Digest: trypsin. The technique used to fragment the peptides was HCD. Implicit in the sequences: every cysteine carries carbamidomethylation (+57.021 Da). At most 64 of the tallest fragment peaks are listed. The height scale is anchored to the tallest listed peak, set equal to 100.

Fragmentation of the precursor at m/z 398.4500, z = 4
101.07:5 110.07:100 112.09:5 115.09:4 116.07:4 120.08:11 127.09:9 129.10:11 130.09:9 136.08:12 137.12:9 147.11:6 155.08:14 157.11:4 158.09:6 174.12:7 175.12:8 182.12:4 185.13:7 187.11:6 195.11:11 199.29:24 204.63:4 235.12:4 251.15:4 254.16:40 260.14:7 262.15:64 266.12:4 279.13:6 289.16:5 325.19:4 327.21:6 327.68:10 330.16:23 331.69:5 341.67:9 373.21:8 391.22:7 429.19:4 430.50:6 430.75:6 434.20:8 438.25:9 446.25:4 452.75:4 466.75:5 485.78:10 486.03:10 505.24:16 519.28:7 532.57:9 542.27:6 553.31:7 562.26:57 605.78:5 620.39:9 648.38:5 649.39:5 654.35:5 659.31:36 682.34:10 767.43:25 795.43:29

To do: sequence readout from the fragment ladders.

The precursor's neutral mass is 1589.771 Da, given m/z 398.4500 and charge 4+.

y ladder as read from the C-terminus, with water plus a proton (19.018) as the base:
y1 175.12: +156.10 = R
y2 262.15: +87.03 = S
y4 434.20: +172.05 = tentatively D + G, order unknown
y5 505.24: +71.04 = A
y6 562.26: +57.02 = G
y7 659.31: +97.05 = P
Last y -> MH+ (whole peptide): 931.47 = a gap that this step does not resolve

b series (read from the N-terminus; start 1.007, a proton):
b2 254.16: +253.15 = tentatively P + R, order unknown
b3 391.22: +137.06 = H
b4 519.28: +128.06 = Q
b5 682.34: +163.06 = Y
b6 795.43: +113.09 = L/I

b 795.43 plus y 659.31 differs from the neutral mass plus two protons by 137.05 = H

These singly charged ions give only part of the sequence: (253.15 Da)HQYLHPGA(172.05 Da)SR. L stands for leucine or isoleucine, which have the same mass.

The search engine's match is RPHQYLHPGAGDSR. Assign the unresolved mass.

RP accounts for the 253.15 gap (calc. 253.154).
GD accounts for the 172.05 gap (calc. 172.048).
Its calculated mass is 1589.781 Da, and the precursor gives 1589.771.

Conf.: 90%
Assigned peaks: 101.07 [immonium Q], 110.07 [immonium H], 112.09 [immonium R-NH3], 127.09 [PG-CO internal], 136.08 [immonium Y], 155.08 [PG internal], 157.11 [y1-H2O+], 158.09 [y1-NH3+], 175.12 [y1+], 187.11 [b3-H2O++], 235.12 [PH internal], 251.15 [LH internal], 254.16 [b2+], 260.14 [b4++], 262.15 [y2+], 266.12 [y8+++], 330.16 [y7++], 341.67 [b5++], 373.21 [b3-H2O+], 391.22 [b3+], 429.19 [HQY internal], 434.20 [y4+], 466.75 [b7++], 505.24 [y5+], 519.28 [b4+], 542.27 [HQYL internal], 562.26 [y6+], 654.35 [a5+], 659.31 [y7+], 682.34 [b5+], 767.43 [a6+], 795.43 [b6+]